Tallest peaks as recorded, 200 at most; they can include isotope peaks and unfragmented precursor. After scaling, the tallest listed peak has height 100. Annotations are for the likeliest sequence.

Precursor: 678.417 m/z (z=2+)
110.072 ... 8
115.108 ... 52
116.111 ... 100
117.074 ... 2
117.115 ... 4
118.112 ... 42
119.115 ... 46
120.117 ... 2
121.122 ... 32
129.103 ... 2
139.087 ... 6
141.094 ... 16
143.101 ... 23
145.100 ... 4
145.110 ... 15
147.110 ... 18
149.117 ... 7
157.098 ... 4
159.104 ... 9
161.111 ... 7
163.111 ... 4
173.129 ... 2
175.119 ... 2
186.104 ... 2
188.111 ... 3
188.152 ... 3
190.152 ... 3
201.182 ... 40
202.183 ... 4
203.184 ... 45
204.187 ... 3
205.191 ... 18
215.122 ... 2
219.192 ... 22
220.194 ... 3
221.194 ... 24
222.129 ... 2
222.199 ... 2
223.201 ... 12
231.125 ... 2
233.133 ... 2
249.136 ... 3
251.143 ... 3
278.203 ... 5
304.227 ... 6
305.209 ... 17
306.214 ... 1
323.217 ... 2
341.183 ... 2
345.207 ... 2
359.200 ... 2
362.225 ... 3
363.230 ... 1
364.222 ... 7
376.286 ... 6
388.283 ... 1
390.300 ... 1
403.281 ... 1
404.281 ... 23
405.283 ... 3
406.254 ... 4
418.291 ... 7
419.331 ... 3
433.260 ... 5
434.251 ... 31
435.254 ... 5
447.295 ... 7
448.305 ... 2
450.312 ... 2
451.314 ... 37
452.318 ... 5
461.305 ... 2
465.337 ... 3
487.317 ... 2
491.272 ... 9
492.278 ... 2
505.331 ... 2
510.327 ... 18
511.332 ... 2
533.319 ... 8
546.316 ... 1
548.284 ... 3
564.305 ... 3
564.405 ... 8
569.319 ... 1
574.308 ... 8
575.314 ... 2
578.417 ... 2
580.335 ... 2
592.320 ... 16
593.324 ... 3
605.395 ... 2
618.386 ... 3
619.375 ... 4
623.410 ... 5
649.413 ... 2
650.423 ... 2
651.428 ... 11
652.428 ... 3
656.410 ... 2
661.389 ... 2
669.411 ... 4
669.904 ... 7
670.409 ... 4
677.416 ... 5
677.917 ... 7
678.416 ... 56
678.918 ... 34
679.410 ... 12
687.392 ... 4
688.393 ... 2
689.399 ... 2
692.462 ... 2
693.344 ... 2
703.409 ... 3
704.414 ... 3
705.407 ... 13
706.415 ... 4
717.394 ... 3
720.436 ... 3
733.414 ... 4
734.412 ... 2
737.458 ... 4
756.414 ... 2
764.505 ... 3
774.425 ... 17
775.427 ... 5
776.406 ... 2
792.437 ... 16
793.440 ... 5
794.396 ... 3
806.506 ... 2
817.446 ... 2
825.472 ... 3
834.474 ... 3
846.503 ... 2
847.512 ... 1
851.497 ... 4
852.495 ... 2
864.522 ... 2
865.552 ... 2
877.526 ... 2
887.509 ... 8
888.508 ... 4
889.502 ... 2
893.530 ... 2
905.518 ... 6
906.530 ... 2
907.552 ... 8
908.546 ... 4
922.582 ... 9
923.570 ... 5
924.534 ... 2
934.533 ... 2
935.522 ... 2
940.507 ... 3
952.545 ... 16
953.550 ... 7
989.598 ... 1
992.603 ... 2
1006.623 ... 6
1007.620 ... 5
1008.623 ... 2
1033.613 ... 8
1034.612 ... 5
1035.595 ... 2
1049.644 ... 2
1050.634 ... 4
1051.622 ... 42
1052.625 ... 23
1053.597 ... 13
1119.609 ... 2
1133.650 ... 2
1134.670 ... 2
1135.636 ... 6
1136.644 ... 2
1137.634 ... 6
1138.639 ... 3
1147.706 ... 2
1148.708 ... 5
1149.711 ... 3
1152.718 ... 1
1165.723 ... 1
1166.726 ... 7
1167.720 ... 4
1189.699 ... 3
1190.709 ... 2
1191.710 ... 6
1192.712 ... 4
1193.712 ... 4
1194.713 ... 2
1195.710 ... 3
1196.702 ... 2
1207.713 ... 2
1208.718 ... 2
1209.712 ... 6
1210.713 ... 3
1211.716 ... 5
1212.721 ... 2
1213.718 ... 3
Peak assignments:
451.314 y1 +K[iTRAQ8plex]
564.405 y2 +I
651.428 y3 +S
764.505 y4 +L
865.552 y5 +T
922.582 y6 +G
434.251 b1 +[iTRAQ8plex]-E
491.272 b2 +G
592.320 b3 +T
705.407 b4 +L
792.437 b5 +S
905.518 b6 +I
574.308 b3-H2O
687.392 b4-H2O
774.425 b5-H2O
887.509 b6-H2O
406.254 a1
877.526 a6
669.411 precursor-H2O++
669.904 precursor-NH3++
678.416 precursor++
305.209 tag ion
115.108 reporter
116.111 reporter
117.115 reporter
118.112 reporter
119.115 reporter
120.117 reporter
121.122 reporter
306.214 tag ion iso1
435.254 b1 iso1
452.318 y1 iso1
492.278 b2 iso1
575.314 b3-H2O iso1
593.324 b3 iso1
652.428 y3 iso1
670.409 precursor-NH3++ iso1
678.918 precursor++ iso1
688.393 b4-H2O iso1
706.415 b4 iso1
775.427 b5-H2O iso1
793.440 b5 iso1
888.508 b6-H2O iso1
906.530 b6 iso1
Candidates:
* [iTRAQ8plex]-EGTLSIK[iTRAQ8plex]	98%
Modified residues: an iTRAQ 8-plex tag on the N-terminus and an iTRAQ 8-plex tag on K7
Molecular formula: C46[13C]14H106N14[15N]2O18
Calculated mass: 1354.8281 Da
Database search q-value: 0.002
Observed mass: 1354.819 Da

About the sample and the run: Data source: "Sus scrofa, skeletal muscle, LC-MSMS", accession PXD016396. Taxonomy: Sus scrofa domesticus. Weaned piglets were fed a control diet (1.31% lysine), a lysine-deficient diet (0.83%), or a lysine-deficient diet followed by rescue with the control level, to test whether satellite cells and the mTORC1 pathway mediate lysine-driven muscle growth. Longissimus dorsi muscle from day 28 was analysed by 8-plex iTRAQ proteomics, with the three diet groups multiplexed in each run. Experimental condition: run type: fraction series; strain: Duroc x Landrace x Large White crossbred; material: longissimus dorsi skeletal muscle; multiplexed diets: control (1.31% lysine), lysine deficiency (0.83% lysine), lysine rescue, pooled reference; fraction: 12. Enzyme used for proteolysis: trypsin. The spectra come from Orbitrap Fusion, and fragmentation was by HCD.